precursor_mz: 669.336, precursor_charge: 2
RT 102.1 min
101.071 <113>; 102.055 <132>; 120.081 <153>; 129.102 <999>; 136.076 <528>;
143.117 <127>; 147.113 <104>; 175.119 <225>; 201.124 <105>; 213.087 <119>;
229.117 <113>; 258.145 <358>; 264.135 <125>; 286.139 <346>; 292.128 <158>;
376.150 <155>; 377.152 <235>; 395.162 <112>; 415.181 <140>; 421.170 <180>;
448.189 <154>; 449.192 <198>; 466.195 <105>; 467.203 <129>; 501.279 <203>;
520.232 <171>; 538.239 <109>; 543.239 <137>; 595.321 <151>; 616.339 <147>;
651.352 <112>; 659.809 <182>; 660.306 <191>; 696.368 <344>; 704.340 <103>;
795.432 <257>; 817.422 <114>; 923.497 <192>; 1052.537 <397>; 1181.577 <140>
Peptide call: [+57.0215]-VEEQVTGSYLR (prob. 85%)
Mods: carbamidomethylation on the N-terminus
Elemental formula: C57H92N16O21
Monoisotopic mass: 1336.6623 Da
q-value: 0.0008
Labelled peaks: 101.071 [immonium Q], 102.055 [immonium E], 129.102 [a1], 136.076 [immonium Y], 175.119 [y1], 201.124 [int. VT], 258.145 [a2], 286.139 [b2], 415.181 [b3], 543.239 [b4], 595.321 [y5], 696.368 [y6], 795.432 [y7], 923.497 [y8], 1052.537 [y9], 1181.577 [y10]

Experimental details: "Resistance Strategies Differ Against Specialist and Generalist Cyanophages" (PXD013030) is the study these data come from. Protease for the digest: trypsin. Spectra were recorded on Q Exactive using HCD fragmentation.